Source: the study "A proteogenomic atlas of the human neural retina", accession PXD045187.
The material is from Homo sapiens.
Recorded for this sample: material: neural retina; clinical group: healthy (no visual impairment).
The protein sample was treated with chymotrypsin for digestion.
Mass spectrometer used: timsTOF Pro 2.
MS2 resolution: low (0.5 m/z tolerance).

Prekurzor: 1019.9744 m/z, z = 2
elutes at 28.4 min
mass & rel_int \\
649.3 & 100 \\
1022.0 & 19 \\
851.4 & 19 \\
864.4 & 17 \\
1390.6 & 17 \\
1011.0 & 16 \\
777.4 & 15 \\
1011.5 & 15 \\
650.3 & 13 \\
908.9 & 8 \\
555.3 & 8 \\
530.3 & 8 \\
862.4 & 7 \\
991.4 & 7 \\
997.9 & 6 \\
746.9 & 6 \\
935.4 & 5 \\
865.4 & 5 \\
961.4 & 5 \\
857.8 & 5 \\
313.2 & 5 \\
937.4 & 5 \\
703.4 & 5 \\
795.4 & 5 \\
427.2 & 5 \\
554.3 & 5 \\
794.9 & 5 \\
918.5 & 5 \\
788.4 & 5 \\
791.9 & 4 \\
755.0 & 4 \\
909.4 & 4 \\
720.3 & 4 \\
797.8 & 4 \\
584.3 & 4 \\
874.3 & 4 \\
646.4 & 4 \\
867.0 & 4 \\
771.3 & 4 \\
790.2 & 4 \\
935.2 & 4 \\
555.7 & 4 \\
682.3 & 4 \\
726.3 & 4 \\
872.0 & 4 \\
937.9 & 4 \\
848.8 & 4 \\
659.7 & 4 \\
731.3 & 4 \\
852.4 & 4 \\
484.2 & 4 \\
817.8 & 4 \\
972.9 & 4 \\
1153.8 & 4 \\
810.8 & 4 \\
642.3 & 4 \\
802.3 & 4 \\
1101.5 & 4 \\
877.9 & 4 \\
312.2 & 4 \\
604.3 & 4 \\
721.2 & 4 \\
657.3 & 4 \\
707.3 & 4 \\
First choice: GSVTGATC[Carbamidomethyl]KELASQPDVDGF (favoured, 80%); alternatively GGSVTGATCKELASQPDVDGF (outside chance, 10%)
Measured neutral mass: 2037.934 Da
Annotation for the first candidate:
649.3	y6
777.4	y7
864.4	y8
935.4	y9
862.4	b9
991.4	b10
1390.6	b14
851.4	b17^2
918.5	y9-NH3
1011.0	prec-H2O^2
650.3	y6 13C
865.4	y8 13C